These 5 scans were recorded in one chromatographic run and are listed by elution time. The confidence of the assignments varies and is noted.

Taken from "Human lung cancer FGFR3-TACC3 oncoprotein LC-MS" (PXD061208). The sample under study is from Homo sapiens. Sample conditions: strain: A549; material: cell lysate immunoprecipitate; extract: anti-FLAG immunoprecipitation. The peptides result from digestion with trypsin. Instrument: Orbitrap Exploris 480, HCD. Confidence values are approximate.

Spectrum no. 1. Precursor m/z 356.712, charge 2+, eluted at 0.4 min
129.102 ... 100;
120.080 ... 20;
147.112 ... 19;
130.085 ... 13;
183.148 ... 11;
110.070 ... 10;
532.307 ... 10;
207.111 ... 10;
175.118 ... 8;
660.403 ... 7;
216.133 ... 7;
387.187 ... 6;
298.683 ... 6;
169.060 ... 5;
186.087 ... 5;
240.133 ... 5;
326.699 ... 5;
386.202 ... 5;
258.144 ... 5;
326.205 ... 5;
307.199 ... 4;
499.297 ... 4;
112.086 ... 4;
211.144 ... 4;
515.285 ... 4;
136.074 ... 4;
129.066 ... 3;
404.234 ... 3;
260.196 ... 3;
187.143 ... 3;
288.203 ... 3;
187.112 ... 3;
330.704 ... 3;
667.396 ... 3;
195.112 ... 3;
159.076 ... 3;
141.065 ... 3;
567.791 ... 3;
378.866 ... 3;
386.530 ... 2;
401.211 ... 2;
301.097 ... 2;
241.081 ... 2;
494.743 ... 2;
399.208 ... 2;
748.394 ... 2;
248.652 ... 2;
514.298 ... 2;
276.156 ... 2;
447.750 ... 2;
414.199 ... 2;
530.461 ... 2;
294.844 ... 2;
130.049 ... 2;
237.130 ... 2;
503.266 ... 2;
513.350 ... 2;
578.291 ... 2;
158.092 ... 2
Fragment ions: none made
Peptide call: not identified

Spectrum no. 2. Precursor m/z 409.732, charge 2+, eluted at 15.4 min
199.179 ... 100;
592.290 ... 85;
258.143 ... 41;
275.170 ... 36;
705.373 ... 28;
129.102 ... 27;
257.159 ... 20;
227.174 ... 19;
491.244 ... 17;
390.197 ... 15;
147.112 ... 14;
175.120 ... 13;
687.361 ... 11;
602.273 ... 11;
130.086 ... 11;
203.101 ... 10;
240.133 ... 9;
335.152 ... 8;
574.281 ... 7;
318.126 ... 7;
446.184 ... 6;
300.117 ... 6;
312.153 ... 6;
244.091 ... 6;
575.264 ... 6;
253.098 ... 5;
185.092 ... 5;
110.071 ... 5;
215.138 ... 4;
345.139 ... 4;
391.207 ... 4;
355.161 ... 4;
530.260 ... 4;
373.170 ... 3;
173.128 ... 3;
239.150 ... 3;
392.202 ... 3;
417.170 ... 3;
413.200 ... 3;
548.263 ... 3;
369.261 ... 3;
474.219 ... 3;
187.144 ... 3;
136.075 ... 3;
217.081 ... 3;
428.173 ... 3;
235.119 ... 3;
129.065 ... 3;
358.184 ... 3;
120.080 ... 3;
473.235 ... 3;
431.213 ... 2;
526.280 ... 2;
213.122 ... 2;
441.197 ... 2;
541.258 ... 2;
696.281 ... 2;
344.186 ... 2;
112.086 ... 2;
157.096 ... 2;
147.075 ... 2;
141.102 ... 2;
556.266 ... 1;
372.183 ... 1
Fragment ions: y1 147.112, y2 275.170, y3 390.197, y4 491.244, y5 592.290, y6 705.373, b2 227.174, y1-H2O 129.102, y1-NH3 130.086, y2-H2O 257.159, y2-NH3 258.143, y3-H2O 372.183, y3-NH3 373.170, y4-H2O 473.235, y4-NH3 474.219, y5-H2O 574.281, y5-NH3 575.264, y6-H2O 687.361, y6-H2O^2+ 344.186, b5-H2O 526.280, a2 199.179, int TT-H2O 185.092, int LT-CO 187.144, int TT 203.101, int LT 215.138, int TD 217.081, int DQ 244.091, int TTD-H2O 300.117, int TTD 318.126, int TDQ 345.139, int LTTD 431.213, int TTDQ 446.184
Peptide call: LLTTDQK (0.98)
Mods: none | Explained intensity: 81% | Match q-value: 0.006

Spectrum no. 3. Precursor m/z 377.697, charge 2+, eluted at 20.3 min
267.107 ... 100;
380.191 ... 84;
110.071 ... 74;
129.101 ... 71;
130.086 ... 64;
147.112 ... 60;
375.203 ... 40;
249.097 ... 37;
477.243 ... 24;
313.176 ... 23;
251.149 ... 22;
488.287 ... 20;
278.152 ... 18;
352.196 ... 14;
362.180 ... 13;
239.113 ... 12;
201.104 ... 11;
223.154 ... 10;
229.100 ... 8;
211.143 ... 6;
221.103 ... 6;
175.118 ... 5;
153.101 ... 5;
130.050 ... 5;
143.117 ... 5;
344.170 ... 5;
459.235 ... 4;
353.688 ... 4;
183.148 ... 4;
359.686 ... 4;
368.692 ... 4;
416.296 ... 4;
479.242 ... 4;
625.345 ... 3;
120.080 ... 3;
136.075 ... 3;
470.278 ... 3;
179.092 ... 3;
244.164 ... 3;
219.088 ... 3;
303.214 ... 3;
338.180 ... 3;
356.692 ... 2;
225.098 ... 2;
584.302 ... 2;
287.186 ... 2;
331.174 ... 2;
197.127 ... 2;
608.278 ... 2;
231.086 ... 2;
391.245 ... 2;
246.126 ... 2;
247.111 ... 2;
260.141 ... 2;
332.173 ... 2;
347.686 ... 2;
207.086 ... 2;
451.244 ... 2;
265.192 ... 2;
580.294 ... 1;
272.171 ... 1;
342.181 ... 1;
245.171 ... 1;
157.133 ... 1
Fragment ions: none made
Peptide call: unidentified

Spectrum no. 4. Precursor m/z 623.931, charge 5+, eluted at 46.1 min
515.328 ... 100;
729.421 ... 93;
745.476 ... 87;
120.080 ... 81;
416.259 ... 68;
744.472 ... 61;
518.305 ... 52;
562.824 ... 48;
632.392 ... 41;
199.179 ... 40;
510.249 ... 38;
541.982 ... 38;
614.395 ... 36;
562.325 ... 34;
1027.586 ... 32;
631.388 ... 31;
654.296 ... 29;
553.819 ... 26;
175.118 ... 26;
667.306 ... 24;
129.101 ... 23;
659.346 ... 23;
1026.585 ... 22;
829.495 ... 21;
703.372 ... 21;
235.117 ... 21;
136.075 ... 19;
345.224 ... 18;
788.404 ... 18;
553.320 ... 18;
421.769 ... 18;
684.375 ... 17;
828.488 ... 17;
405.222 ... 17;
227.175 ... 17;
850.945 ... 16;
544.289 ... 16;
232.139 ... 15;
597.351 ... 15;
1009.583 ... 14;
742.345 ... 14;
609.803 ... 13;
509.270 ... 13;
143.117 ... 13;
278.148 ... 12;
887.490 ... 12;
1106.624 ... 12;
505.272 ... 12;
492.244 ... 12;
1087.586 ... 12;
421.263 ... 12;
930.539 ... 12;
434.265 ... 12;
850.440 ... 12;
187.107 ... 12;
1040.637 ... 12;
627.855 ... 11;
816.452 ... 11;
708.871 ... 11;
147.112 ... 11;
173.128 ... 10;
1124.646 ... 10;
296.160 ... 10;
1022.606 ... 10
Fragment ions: y1 175.118, y6 703.372, y7 816.452, y8 887.490, y10 1087.586, y10^2+ 544.289, y11^2+ 609.803, y12^2+ 659.346, y13^2+ 708.871, b12^2+ 597.351, b13^2+ 684.375, b16^2+ 850.440, imm F 120.080, b16^2+ isotope 850.945
Peptide call: ARLTLGKPLGEGC[+71.0371]FGQVVMAEAIGIDKDR (0.90)
Looks chimeric with: LIPHAVLPPTVDVVALGR (3+, m/z 623.04): b2 227.175, y2 232.139, y3 345.224, y4 416.259, y5 515.328, y6 614.395, b6 631.388, y7 729.421, b7 744.472, y8 828.488, y10 1026.585

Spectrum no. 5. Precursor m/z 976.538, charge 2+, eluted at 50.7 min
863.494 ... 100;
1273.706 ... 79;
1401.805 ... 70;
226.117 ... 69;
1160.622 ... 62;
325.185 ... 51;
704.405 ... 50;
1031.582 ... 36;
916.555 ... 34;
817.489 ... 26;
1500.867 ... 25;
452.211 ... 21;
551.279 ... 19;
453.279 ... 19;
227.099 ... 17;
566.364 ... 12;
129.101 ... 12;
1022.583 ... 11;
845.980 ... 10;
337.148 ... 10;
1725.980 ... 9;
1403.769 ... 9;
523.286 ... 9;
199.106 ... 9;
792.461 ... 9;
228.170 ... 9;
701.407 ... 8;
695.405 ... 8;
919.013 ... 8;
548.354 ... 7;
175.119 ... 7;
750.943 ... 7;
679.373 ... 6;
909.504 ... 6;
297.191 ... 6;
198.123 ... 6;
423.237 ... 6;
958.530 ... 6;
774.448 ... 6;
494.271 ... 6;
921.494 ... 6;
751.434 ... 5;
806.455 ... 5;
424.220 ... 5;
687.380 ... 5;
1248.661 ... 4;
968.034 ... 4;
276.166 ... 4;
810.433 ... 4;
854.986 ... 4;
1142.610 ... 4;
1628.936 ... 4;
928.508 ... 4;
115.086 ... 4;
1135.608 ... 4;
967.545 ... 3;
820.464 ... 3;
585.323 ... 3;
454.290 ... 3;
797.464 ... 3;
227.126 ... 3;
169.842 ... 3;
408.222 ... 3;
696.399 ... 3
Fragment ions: none made
Peptide call: not identified